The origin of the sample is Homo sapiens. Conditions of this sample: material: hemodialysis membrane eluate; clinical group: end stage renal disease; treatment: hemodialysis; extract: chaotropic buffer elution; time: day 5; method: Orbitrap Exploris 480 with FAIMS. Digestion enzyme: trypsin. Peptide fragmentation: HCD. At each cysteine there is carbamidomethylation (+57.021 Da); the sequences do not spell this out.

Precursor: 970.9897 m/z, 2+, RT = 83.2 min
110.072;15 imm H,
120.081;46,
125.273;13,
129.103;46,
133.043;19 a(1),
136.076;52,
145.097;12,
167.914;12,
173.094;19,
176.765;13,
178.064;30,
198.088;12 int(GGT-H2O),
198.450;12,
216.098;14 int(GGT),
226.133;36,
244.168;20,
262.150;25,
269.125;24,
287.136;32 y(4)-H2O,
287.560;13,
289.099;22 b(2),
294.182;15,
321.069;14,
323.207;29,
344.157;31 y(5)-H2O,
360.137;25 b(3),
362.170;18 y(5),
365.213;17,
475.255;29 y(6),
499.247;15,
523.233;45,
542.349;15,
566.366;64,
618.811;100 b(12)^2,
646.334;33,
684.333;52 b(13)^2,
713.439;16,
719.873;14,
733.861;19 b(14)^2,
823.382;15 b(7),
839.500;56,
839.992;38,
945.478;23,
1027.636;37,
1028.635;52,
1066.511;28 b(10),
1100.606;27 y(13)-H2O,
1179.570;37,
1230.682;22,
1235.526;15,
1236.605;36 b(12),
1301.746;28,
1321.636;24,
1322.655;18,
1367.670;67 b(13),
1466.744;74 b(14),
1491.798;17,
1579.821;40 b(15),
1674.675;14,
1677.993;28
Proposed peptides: {"CQAVQVHGSVLGMVIGGTAG": "90%"}
Molecular formula: C81H137N25O26S2 | Monoisotopic mass: 1939.9608 Da | Mass error: +2.1 ppm | Matched intensity: 39% | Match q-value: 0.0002 | Protein's organism: Homo sapiens | Termini: one end was not made by the enzyme | Order taken from the database: C1-Q2, V4-H7, G8-V10, L11-G12, G16-G20